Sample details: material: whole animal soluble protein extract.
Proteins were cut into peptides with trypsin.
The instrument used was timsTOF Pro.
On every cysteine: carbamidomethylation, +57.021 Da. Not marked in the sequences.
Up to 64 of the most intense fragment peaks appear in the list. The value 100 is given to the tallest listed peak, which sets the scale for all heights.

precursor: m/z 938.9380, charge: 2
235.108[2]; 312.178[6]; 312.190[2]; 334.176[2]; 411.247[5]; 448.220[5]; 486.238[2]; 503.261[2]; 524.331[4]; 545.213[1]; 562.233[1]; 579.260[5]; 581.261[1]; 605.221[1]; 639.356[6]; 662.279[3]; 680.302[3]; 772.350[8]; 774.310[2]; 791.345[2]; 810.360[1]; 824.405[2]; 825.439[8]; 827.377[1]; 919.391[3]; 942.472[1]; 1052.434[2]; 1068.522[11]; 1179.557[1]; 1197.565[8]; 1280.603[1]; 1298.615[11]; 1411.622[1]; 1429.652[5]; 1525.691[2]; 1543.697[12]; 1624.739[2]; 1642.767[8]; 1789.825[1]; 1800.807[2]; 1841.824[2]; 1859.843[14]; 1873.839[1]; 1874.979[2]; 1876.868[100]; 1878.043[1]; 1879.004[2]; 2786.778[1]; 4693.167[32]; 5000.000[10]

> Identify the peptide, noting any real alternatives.
SFVNMTEQDWDLVHR (99%)

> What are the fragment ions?
1876.868: precursor | 1543.697: y12 | 1298.615: y10 | 1068.522: y8 | 1197.565: y9 | 825.439: y6 | 1642.767: y13 | 772.350: y12++ | 312.178: y2 | 639.356: y5 | 1429.652: y11 | 448.220: b4 | 411.247: y3 | 579.260: b5 | 524.331: y4 | 680.302: b6 | 919.391: b8-H2O | 334.176: b3 | 1052.434: b9 | 1525.691: y12-H2O | 791.345: b7-H2O | 235.108: b2 | 562.233: b5-NH3 | 1280.603: y10-H2O | 1789.825: y14 | 1179.557: y9-H2O